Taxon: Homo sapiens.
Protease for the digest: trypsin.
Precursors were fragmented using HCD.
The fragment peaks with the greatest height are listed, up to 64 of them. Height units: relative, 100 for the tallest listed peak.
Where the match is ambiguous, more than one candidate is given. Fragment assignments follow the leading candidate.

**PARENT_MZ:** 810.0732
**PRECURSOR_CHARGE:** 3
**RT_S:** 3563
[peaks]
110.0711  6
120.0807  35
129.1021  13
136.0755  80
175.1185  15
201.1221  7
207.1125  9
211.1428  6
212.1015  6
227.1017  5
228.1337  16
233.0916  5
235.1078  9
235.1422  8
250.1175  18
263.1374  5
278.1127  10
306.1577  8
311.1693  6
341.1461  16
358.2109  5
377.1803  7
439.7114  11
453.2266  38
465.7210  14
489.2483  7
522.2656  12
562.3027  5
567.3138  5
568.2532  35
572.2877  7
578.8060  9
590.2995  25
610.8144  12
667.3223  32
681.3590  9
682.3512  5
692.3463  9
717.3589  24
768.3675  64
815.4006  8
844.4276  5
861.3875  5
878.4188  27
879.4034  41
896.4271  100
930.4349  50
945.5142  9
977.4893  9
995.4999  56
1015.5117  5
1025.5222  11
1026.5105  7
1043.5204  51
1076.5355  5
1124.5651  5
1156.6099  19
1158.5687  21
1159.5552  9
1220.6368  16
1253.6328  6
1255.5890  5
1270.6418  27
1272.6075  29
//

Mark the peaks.
120.08: imm F
136.08: imm Y
175.12: y1+
201.12: int. TV
211.14: int. PL
228.13: int. IN
235.14: int. YV-CO
250.12: int. NY-CO
263.14: int. YV
278.11: int. NY
306.16: y2+
341.15: int. PQD
358.21: b3+
377.18: int. NYV
439.71: y7-H2O++
453.23: y3+
489.25: b4+
562.30: a5+
567.31: int. PQDLI
568.25: y4+
572.29: b5-H2O+
590.30: b5+
667.32: y5+
681.36: int. PQDLIN
768.37: y6+
815.40: b7+
878.42: y7-H2O+
879.40: y7-NH3+
896.43: y7+
930.43: b8+
977.49: y8-H2O+
995.50: y8+
1025.52: b9-H2O+
1043.52: b9+
1156.61: b10+
1158.57: y9+
1253.63: b11-NH3+
1255.59: y10-NH3+
1270.64: b11+
1272.61: y10+

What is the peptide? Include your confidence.
* FPLMTPQDLINYVQTVDFMR (95%)

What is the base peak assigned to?
The ion y7+ accounts for m/z 896.4271: the last 7 residues (QTVDFMR), charge 1+.

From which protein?
Kelch-like protein 9 (KLHL9, Q9P2J3), residues 242 to 261.